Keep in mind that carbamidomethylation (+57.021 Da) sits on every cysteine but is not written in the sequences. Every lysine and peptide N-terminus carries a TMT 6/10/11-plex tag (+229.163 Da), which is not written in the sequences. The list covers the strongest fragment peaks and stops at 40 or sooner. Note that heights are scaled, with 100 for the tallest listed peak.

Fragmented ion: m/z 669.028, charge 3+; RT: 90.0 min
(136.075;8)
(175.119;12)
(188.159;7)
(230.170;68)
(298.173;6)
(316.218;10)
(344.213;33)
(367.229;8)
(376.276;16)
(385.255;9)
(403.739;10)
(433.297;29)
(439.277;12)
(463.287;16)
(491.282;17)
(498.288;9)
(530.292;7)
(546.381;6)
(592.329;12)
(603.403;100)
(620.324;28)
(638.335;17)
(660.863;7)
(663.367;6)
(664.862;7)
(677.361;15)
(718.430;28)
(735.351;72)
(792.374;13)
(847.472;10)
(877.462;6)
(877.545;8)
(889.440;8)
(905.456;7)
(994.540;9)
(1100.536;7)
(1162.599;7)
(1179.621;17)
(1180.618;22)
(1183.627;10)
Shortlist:
1) ERPPPVPNPDYEPIR [90%]
Modified residues: only the fixed ones
Chemical formula: C88[13C]4H142N23[15N]O26
Bonds covered: 6 of 14
Fragment assignments: 175.12 -> y1 | 385.26 -> y3 | 677.36 -> y5 | 889.44 -> y7 | 1100.54 -> y9 | 403.74 -> b5²⁺ | 664.86 -> b10²⁺ | 498.29 -> b2-NH3 | 298.17 -> b3-NH3²⁺ | 136.08 -> Y immonium | 230.17 -> intact tag

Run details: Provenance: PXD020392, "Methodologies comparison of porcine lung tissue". In terms of species, the sample is from Sus scrofa domesticus. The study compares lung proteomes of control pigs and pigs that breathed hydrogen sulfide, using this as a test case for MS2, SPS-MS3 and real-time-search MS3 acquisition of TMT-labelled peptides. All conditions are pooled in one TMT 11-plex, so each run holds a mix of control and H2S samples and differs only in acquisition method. Lung proteins extracted by boiling in SDS/NP-40 lysis buffer, BCA and in-gel quantitation, TMT 11-plex labelling, peptide fractionation, Orbitrap LC-MS with MS2, SPS-MS3 or RTS-MS3 acquisition. The sample: material: lung tissue; tmt mix: control and hydrogen sulfide inhalation lung samples; fraction: fraction 4. Proteins were cut into peptides with trypsin. MS/MS on Orbitrap Fusion Lumos, fragmentation by HCD.